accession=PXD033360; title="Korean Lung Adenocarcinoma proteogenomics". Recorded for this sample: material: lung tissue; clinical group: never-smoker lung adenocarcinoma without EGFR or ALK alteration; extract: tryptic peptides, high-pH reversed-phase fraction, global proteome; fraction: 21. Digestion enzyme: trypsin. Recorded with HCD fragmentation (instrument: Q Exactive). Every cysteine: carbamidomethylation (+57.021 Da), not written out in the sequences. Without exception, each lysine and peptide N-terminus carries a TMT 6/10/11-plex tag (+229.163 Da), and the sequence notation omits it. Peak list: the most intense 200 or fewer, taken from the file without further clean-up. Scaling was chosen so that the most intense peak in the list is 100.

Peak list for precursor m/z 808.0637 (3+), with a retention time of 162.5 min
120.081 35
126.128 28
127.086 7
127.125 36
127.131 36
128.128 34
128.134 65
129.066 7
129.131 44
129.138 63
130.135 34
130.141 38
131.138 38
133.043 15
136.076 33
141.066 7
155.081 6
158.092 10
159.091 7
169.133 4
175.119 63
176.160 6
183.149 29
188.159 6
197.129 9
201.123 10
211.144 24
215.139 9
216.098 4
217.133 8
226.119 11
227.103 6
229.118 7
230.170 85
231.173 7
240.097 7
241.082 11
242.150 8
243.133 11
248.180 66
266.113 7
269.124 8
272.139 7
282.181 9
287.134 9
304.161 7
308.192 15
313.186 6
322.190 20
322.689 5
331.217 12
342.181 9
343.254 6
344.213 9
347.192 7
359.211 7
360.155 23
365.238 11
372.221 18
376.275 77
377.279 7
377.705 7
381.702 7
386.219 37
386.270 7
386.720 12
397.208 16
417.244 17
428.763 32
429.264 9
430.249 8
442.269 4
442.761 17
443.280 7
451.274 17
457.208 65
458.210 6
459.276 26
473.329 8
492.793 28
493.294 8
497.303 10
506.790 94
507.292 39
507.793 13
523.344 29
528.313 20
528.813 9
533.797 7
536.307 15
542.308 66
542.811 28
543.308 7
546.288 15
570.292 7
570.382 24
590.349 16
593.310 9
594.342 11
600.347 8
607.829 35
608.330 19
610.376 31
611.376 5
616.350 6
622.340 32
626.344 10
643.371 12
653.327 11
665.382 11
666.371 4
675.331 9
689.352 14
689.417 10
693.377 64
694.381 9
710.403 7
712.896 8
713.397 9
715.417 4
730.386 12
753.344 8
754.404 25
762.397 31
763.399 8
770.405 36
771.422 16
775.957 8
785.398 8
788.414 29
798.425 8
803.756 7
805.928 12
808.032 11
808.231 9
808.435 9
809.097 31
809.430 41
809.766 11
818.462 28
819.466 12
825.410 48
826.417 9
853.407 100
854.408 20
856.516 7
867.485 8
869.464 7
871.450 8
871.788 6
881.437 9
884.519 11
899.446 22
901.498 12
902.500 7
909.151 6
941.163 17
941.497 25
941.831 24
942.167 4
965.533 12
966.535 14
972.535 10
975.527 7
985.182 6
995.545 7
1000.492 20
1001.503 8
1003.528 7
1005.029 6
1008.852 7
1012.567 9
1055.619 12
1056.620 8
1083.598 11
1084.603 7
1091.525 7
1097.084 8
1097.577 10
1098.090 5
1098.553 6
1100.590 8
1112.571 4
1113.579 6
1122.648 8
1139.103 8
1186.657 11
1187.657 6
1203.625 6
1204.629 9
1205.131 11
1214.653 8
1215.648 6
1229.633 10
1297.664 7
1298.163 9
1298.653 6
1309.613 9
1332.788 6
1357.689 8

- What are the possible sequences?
  #1 TQYACPPFDLTECSFK (0.99)

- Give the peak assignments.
  120.081: immonium F
126.128: reporter
127.125: reporter
127.131: reporter
128.128: reporter
128.134: reporter
129.131: reporter
129.138: reporter
130.135: reporter
130.141: reporter
131.138: reporter
133.043: immonium C(cam)
136.076: immonium Y
230.170: tag ion
231.173: tag ion iso1
331.217: b(1)
342.181: PPF internal
360.155: PFD internal
376.275: y(1)
377.279: y(1) iso1
457.208: PPFD internal
458.210: PPFD internal iso1
459.276: b(2)
523.344: y(2)
570.292: PPFDL internal
594.342: a(3)
610.376: y(3)
611.376: y(3) iso1
622.340: b(3)
665.382: a(4)
693.377: b(4)
694.381: b(4) iso1
770.405: y(4)
785.398: y(11)(2+)
825.410: a(5)
826.417: a(5) iso1
853.407: b(5)
854.408: b(5) iso1
881.437: y(5)-H2O
899.446: y(5)
1000.492: y(6)
1001.503: y(6) iso1
1113.579: y(7)
1309.613: b(9)